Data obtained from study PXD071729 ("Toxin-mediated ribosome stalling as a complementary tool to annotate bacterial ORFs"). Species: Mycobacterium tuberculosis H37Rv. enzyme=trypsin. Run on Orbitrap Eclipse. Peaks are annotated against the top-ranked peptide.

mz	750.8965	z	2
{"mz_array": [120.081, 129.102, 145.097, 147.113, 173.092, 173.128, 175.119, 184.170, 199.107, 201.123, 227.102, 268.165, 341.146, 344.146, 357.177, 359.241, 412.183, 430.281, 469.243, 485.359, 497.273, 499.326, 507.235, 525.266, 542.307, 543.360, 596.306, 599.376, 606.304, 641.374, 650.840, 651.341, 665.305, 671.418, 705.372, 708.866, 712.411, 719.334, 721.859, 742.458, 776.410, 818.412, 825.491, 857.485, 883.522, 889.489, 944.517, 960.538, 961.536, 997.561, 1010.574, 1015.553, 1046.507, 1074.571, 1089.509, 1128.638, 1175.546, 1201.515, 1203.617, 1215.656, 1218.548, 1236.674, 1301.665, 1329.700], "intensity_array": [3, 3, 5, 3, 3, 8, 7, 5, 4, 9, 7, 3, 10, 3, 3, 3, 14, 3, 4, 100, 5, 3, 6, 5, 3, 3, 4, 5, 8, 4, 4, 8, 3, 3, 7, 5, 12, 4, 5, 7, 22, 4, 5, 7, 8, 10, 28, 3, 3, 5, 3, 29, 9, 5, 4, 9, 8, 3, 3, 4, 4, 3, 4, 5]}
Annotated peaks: [(175.119, "y1 +R"), (507.235, "y5"), (606.304, "y6 +V"), (705.372, "y7 +V"), (776.410, "y8 +A"), (889.489, "y9 +I"), (960.538, "y10 +A"), (1074.571, "y11 +N"), (1203.617, "y12 +E"), (650.840, "y13(2+) +P"), (201.123, "b2 +SI"), (542.307, "y6-64"), (641.374, "y7-64"), (712.411, "y8-64"), (825.491, "y9-64"), (1010.574, "y11-64"), (1236.674, "y13-64"), (173.128, "a2"), (961.536, "y10 iso1")]
Leading candidate: SIPENAIAVVGM(ox)AGR
Match probability: 99%
Chemical formula: C63H109N19O21S; Precursor error: +1.2 ppm; Share of listed intensity explained: 25%; Backbone bonds with an ion: 10 of 14; Protein match: Phenolphthiocerol/phthiocerol polyketide synthase subunit E (ppsE, P9WQE1); Protein positions: 2-16; Protein's organism: Mycobacterium tuberculosis; Measured neutral mass: 1499.778 Da
Another precursor seems to contribute: TAGGSLASDAQLAALR, 2+, precursor 751.40. Ions: b2 173.092, y3 359.241, y4 430.281, y5 543.360, y6 671.418, y7 742.458, y8 857.485, y9 944.517, y10 1015.553, y11 1128.638